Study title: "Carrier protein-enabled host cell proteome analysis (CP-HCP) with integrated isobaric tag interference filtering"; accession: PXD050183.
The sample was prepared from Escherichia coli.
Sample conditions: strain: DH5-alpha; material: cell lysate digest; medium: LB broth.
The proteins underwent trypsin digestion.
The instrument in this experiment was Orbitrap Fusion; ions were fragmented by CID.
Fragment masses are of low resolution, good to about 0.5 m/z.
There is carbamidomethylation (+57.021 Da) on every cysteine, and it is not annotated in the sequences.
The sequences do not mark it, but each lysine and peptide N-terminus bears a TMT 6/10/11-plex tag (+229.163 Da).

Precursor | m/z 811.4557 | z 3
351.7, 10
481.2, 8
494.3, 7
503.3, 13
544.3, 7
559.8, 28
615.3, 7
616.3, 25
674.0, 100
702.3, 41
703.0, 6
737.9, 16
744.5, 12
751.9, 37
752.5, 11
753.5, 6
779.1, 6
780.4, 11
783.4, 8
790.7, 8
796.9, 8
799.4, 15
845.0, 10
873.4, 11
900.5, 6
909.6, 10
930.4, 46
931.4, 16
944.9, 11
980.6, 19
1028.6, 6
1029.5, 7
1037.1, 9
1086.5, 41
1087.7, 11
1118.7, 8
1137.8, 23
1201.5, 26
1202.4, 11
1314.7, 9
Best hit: KDTTTIIDGVGEEAAIQGR
Assignment confidence: very strong, 99%
Runners-up: none in contention
Modified residues: only the fixed ones | Formula: C98[13C]8H180N26[15N]2O36 | Explained intensity: 82% | Backbone bonds with an ion: 13 of 18 | Protein: Chaperonin GroEL (groEL, P0A6F7) | Protein's organism: Escherichia coli | Precursor neutral mass: 2431.345 Da | Order taken from the database: K1-D2, Q17-R19
Ion assignments: 544.3 (y5); 615.3 (y6); 744.5 (y7); 873.4 (y8); 930.4 (y9); 1029.5 (y10); 1086.5 (y11); 1201.5 (y12); 1314.7 (y13); 351.7 (b2^2); 503.3 (b5^2); 1118.7 (b6); 559.8 (b6^2); 616.3 (b7^2); 674.0 (b8^2); 751.9 (b10^2); 780.4 (b11^2); 845.0 (b12^2); 909.6 (b13^2); 944.9 (b14^2); 980.6 (b15^2); 1037.1 (b16^2); 494.3 (b5-18^2); 900.5 (b13-18^2); 702.3 (b9^2 or b2); 931.4 (y9+i); 1087.7 (y11+i); 1202.4 (y12+i)